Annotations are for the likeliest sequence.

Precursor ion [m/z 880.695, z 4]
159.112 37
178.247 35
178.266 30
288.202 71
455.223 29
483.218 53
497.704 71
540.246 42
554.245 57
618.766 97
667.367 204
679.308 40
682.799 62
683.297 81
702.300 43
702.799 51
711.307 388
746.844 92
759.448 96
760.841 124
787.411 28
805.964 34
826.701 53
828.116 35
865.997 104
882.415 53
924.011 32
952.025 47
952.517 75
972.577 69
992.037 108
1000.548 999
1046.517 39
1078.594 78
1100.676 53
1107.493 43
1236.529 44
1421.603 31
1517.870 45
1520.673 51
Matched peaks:
* 159.11 = a2
* 288.20 = y2
* 483.22 = PGDNV internal
* 497.70 = b8²⁺
* 554.25 = b9²⁺
* 618.77 = b10²⁺
* 667.37 = y18³⁺
* 682.80 = b11²⁺
* 683.30 = b11²⁺ iso1
* 702.30 = b12-H2O²⁺
* 702.80 = b12-NH3²⁺
* 711.31 = b12²⁺
* 759.45 = y13²⁺
* 760.84 = b13²⁺
* 866.00 = y15²⁺
* 952.03 = y17²⁺
* 972.58 = y8
* 992.04 = y18-NH3²⁺
* 1000.55 = y18²⁺
* 1078.59 = y20²⁺
* 1100.68 = y9
* 1107.49 = b9
* 1236.53 = b10
* 1421.60 = b12
* 1517.87 = y13
* 1520.67 = b13
Possible peptides:
1. SVEM(+15.99)HHEQLEQGVPGDNVGFNVKNVSVK(+28.03)EIR [35%]
2. other [65%]
Observed mass: 3518.751 Da

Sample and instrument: Experimental condition: organism: Saccharomyces cerevisiae. Proteins were cut into peptides with trypsin. Fragmented by HCD.